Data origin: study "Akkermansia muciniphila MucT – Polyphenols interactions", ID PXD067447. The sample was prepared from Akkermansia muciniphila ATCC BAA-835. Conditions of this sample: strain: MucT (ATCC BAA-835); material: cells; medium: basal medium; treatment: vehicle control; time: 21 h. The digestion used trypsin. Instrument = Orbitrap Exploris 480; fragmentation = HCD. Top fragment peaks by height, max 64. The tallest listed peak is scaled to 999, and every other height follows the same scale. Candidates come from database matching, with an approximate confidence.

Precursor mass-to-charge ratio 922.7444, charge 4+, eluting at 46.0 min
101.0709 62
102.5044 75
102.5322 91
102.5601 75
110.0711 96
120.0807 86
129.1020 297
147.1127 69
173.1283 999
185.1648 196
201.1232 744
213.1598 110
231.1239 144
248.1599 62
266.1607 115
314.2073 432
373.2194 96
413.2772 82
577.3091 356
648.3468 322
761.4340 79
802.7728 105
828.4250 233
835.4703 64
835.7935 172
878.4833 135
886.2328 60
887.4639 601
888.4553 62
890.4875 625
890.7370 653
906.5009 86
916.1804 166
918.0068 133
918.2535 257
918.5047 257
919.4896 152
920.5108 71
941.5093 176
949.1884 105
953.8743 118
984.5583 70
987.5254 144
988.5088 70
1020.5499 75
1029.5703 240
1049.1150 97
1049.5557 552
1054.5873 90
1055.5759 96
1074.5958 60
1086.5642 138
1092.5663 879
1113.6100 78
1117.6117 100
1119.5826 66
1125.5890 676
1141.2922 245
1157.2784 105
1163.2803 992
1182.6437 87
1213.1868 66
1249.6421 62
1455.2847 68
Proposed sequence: TVLVEWDETSPRPYSRLNLIQGTLGTLAGFPTR (90%)
Mods: none
Elemental formula: C166H263N45O50
Calculated mass: 3686.9420 Da
Share of listed intensity explained: 50%
Backbone bonds with an ion: 10 of 32
Organism: Akkermansia muciniphila
Order taken from the database: T1-V2, E8-T26, G29-F30, P31-R33
Ions assigned: 373.2194 = y3, 577.3091 = y5, 648.3468 = y6, 761.4340 = y7, 949.1884 = y26^3, 987.5254 = y27^3, 1049.5557 = y28^3, 1092.5663 = y29^3, 1125.5890 = y30^3, 1163.2803 = y31^3, 201.1232 = b2, 314.2073 = b3, 413.2772 = b4, 173.1283 = a2, 185.1648 = int(VL-CO), 213.1598 = int(VL), 101.0709 = Q immonium, 120.0807 = F immonium